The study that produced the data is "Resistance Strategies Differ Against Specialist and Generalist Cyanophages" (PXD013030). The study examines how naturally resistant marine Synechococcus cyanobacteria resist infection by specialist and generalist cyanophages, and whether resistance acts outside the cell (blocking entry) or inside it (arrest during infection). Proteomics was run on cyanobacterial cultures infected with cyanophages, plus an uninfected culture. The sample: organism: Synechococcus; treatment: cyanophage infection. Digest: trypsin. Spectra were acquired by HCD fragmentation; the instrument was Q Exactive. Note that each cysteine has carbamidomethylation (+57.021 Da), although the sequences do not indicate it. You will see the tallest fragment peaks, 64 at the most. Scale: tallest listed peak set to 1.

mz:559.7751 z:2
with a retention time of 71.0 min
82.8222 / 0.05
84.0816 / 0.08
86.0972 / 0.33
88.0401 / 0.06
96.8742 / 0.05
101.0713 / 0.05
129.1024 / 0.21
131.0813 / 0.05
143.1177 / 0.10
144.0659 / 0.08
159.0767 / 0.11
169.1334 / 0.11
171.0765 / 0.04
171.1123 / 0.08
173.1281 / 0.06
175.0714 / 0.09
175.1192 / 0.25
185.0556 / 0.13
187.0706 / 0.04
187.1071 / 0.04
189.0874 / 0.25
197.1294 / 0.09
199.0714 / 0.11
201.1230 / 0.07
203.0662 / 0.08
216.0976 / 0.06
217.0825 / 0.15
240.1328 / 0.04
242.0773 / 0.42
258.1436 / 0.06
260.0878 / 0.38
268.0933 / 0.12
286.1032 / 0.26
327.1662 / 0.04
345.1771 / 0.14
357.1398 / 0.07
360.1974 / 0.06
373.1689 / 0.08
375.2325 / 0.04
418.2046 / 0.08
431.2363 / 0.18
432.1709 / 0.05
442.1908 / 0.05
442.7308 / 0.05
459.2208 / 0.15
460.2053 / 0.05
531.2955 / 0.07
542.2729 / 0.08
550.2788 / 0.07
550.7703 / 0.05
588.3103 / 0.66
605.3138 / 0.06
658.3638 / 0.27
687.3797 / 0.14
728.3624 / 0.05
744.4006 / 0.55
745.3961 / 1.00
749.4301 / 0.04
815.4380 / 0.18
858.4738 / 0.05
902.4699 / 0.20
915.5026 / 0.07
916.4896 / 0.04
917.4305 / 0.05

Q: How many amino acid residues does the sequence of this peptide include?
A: It has 11 residues.

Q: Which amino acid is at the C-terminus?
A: Residue: arginine (R).

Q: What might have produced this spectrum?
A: DTSAGVGLQDR
Confidence: 0.99

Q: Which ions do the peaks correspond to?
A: 175.1192 = y1; 418.2046 = y3; 588.3103 = y5; 687.3797 = y6; 744.4006 = y7; 815.4380 = y8; 902.4699 = y9; 217.0825 = b2; 432.1709 = b5; 442.7308 = y9-H2O(2+); 199.0714 = b2-H2O; 286.1032 = b3-H2O; 357.1398 = b4-H2O; 88.0401 = a1; 189.0874 = a2; 550.7703 = precursor-H2O(2+); 216.0976 = int SAG; 86.0972 = imm L/I; 101.0713 = imm Q

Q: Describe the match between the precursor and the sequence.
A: The error is -0.6 ppm, given a calculated m/z of 559.7755.

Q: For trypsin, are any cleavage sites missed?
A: None present.

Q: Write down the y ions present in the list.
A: y1, y3, y5, y6, y7, y8 and y9.